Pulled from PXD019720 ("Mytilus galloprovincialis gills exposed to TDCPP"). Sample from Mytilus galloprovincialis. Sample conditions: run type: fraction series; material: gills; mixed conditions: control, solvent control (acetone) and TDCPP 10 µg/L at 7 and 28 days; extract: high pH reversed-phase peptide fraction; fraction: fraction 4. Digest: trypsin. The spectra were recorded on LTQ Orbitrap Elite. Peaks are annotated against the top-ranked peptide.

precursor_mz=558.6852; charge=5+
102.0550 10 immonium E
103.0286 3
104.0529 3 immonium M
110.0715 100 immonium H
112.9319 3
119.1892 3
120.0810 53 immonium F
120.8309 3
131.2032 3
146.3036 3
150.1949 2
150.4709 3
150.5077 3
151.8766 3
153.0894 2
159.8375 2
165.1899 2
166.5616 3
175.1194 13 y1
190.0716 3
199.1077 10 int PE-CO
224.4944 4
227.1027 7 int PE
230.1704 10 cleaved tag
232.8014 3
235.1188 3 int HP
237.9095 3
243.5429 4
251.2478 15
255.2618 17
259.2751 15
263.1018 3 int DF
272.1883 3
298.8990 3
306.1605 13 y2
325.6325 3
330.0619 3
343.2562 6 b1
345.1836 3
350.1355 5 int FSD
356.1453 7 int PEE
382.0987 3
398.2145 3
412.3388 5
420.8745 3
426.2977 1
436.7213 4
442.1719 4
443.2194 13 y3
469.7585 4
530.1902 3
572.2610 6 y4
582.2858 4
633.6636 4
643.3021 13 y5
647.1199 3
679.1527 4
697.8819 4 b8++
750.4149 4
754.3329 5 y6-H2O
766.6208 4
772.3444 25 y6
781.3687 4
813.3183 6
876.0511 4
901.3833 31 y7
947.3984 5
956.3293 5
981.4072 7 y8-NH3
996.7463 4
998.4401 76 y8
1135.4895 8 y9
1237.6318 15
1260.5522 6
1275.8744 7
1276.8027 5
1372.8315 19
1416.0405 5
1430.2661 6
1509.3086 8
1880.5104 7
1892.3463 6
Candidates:
#1 [+229.1629]-LDK[+229.1629]TEFSDFLHPEEAEHMR (0.99)
Modifications: a TMT 6/10/11-plex tag on the N-terminus and a TMT 6/10/11-plex tag on K3
Formula: C118[13C]8H191N29[15N]2O38S
Matched intensity: 60%
Bond coverage: 11 of 18
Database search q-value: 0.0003
Protein's organism: Mytilus galloprovincialis
Precursor neutral mass: 2788.390 Da